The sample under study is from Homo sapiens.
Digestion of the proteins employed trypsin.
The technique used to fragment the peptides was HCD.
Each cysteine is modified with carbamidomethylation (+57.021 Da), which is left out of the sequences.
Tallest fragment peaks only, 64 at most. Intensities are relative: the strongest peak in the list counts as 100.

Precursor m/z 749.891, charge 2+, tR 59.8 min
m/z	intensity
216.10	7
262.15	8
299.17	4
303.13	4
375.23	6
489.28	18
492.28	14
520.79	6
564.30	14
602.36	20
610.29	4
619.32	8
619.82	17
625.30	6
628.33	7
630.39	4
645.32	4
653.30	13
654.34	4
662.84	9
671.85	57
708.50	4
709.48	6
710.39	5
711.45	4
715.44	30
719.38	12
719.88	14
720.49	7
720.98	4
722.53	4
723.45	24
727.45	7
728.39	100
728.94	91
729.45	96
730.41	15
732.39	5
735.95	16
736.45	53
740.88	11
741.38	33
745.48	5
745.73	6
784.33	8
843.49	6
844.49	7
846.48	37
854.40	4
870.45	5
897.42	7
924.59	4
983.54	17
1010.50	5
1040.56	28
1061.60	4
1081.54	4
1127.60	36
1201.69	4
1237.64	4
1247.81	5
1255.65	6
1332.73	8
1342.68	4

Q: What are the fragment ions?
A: y2 +SR at 262.15, y3 +L at 375.23, y4 +N at 489.28, y5 +L at 602.36, y6 +L at 715.44, y7 +M at 846.48, y8 +H at 983.54, y8^2 at 492.28, y9 +G at 1040.56, y9^2 at 520.79, y10 +S at 1127.60, y10^2 at 564.30, y11 +Q at 1255.65, y11^2 at 628.33, y12 +S at 1342.68, y12^2 at 671.85, b6 at 653.30, b7 +M at 784.33, b8 +L at 897.42, b9 +L at 1010.50, b11 +NL at 1237.64, b11^2 at 619.32, b12^2 +S at 662.84, y11-17^2 at 619.82, a6 at 625.30, precursor-17^2 at 741.38, internal SQ at 216.10, internal SQS at 303.13

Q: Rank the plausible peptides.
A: {"(+43.01)-LSQSGHMLLNLSR": "very high, 99%"}

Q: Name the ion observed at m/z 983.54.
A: The ion observed at m/z 983.54 is y8. It represents the last 8 residues (HMLLNLSR), charge 1+.

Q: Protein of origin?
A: RANBP2-like and GRIP domain-containing protein 1 (RGPD1, P0DJD0), residues 343 to 355; the same sequence is also encoded elsewhere (other genes: 4).

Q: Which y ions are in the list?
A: y2, y3, y4, y5, y6, y7, y8, y9, y10, y11 and y12.

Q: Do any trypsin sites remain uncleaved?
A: No missed cleavages.